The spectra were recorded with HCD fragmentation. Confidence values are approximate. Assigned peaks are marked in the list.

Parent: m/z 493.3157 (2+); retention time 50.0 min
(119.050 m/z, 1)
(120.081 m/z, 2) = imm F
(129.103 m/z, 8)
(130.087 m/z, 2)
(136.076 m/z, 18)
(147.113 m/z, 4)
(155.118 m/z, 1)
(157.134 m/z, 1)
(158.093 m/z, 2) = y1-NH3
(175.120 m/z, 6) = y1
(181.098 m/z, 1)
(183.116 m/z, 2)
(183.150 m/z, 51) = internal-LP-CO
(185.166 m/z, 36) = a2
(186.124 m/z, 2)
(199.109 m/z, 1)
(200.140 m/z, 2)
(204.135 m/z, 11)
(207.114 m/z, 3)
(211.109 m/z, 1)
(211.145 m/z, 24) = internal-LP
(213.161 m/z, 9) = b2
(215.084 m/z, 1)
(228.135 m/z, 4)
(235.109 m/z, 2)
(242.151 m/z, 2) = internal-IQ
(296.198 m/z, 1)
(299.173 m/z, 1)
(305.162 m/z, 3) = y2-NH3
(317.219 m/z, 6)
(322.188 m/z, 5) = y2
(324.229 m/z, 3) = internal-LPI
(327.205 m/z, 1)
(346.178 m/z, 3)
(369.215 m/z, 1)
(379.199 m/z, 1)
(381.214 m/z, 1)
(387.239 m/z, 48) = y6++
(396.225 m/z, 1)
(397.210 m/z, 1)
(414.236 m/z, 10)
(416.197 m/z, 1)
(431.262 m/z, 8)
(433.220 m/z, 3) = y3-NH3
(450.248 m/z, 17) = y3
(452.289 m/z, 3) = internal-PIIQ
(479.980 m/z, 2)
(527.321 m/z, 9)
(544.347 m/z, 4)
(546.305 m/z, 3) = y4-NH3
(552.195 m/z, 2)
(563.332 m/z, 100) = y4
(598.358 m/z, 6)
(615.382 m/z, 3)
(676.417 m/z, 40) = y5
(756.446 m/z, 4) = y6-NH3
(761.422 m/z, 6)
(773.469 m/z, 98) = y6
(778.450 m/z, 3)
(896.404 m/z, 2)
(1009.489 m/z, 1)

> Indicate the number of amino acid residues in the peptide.
8 residues in total.

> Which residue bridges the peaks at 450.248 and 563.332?
With a residue mass of 113.084, leucine or isoleucine (L/I) matches the gap of 113.084.

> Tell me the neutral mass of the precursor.
Neutral mass: 984.617 Da; formula: (m/z − 1.00728) × 2.

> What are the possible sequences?
- VLPIIQFR (99%)

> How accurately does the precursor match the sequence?
Error +4.9 ppm vs. calculated m/z 493.3133.

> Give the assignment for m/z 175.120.
At m/z 175.120: y1, corresponding to the last residue (R), charge 1+.

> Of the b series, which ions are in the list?
b2.

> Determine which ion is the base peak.
m/z: 563.332 | Ion: y4 | Description: the last 4 residues (IQFR), charge 1+